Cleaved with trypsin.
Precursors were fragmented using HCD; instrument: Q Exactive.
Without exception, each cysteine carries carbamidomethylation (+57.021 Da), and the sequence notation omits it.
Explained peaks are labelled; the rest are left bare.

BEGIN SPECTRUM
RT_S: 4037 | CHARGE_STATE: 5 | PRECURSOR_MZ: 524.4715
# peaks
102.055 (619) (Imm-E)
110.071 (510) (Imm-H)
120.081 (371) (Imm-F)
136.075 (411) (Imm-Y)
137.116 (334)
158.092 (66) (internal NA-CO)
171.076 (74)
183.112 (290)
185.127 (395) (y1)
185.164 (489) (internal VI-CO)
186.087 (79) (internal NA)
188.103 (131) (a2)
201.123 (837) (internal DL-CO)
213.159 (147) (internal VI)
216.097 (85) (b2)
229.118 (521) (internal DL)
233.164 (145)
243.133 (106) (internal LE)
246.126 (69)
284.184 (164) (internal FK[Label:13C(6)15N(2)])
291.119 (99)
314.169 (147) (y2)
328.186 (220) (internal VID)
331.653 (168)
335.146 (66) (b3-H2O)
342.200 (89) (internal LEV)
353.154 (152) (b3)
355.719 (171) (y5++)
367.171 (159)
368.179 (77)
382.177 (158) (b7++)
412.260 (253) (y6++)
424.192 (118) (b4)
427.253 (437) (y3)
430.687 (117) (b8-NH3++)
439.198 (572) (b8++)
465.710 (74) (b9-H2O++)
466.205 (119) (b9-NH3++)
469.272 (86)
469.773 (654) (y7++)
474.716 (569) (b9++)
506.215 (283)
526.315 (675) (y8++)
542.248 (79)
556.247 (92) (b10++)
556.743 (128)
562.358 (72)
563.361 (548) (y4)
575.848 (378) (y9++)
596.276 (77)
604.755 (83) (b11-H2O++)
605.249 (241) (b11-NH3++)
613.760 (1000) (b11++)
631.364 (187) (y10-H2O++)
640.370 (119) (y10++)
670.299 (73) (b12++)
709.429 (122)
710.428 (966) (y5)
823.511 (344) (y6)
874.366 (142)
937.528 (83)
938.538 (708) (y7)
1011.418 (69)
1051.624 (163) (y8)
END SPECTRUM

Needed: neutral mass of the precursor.
2617.321 Da, found by subtracting 1.00728 from the m/z and multiplying the difference by 5.

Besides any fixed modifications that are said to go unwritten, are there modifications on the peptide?
Yes. Reportable: a heavy SILAC label on K19 and a heavy SILAC label on R22.

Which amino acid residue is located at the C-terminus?
Arginine, written R.

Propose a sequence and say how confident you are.
NTHATTHNAYDLEVIDIFK[Label:13C(6)15N(2)]IER[Label:13C(6)15N(4)] [0.99]

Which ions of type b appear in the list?
b2, b3, b4, b7, b8, b9, b10, b11 and b12.

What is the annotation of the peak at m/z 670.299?
m/z 670.299 is b12++: the first 12 residues (NTHATTHNAYDL), charge 2+.

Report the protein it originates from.
Poly [ADP-ribose] polymerase 1 (PARP1, P09874), residues 820 to 841.